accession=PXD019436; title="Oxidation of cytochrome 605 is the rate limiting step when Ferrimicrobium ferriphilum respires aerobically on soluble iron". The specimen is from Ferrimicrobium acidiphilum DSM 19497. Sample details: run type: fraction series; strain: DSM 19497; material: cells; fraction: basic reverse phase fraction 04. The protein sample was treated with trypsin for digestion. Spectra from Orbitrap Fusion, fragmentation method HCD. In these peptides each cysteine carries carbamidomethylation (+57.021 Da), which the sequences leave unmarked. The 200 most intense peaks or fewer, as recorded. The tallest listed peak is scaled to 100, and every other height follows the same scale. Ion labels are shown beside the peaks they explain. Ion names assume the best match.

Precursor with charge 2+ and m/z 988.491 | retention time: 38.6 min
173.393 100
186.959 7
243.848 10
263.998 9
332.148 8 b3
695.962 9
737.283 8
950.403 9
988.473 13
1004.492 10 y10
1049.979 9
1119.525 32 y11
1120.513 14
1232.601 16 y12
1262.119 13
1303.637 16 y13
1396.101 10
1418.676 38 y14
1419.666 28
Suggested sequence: TTELIDAIN[+0.9840]ADATGEELAK, probability 90%
PTMs: deamidation on N9
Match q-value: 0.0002
Source protein: Crotonyl-CoA reductase (ccr, A0A0D8FTF6)
Species: Ferrimicrobium acidiphilum